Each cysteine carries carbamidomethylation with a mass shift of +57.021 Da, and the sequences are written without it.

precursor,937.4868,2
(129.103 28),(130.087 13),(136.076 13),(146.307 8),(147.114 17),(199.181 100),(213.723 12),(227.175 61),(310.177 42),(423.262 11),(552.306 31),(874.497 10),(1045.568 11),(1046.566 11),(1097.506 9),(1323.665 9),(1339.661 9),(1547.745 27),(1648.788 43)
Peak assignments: 147.11 y_1+, 310.18 y_2+, 423.26 y_3+, 552.31 y_4+, 1045.57 y_9+, 227.18 b_2+, 129.10 y_1-H2O+, 130.09 y_1-NH3+, 199.18 a_2+, 136.08 imm(Y), 1046.57 y_9+ iso1
Candidate: IITGGGSNETAHAIELYK
Chance of being right: 90%
Molecular formula: C82H132N22O28
Precursor mass error: +0.5 ppm
Intensity explained: 73%
Bond coverage: 6 of 17
Precursor neutral mass: 1872.959 Da
Stretches of unproven order: T3-E9, T10-I14

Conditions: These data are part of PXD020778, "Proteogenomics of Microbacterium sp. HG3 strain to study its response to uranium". Sample species: Microbacterium sp. The sample: strain: HG3. Proteolysis: trypsin. The peptides were measured on Q Exactive HF.